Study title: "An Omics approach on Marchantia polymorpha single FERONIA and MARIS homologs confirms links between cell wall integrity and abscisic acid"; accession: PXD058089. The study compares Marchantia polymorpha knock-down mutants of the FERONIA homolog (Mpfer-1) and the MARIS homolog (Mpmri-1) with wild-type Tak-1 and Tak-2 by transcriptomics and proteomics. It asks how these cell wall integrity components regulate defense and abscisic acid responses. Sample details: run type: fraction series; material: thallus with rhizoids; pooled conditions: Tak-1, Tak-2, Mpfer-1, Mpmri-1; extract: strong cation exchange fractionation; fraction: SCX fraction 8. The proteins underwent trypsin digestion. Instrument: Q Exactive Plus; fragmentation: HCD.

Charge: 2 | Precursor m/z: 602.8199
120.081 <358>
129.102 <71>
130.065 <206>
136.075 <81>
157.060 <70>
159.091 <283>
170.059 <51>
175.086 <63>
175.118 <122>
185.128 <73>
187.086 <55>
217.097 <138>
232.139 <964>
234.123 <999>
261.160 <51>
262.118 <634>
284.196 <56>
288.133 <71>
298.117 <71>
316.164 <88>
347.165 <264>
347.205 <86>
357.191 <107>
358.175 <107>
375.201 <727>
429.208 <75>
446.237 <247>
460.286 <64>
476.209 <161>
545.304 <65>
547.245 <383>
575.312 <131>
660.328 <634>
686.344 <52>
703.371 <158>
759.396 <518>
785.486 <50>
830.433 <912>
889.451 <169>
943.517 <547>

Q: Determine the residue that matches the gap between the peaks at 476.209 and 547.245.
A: That is a gap of 71.036, so it matches alanine (A) (residue mass 71.037).

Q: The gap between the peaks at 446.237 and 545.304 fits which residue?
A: A difference of 99.067 is observed; it matches valine (V), residue mass 99.068.

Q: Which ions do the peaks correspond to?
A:
m/z 120.08: immonium F
m/z 175.12: y1
m/z 185.13: int. LA
m/z 232.14: y2
m/z 234.12: a2
m/z 261.16: int. FL
m/z 262.12: b2
m/z 284.20: int. LAV
m/z 347.17: y3
m/z 347.21: a3
m/z 357.19: b3-H2O
m/z 358.18: b3-NH3
m/z 375.20: b3
m/z 429.21: b4-NH3
m/z 446.24: b4
m/z 476.21: y4
m/z 545.30: b5
m/z 547.25: y5
m/z 660.33: y6
m/z 759.40: y7
m/z 830.43: y8
m/z 943.52: y9

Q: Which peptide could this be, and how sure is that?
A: NFLAVLAEN(+0.98)GR
Confidence: very strong, 99%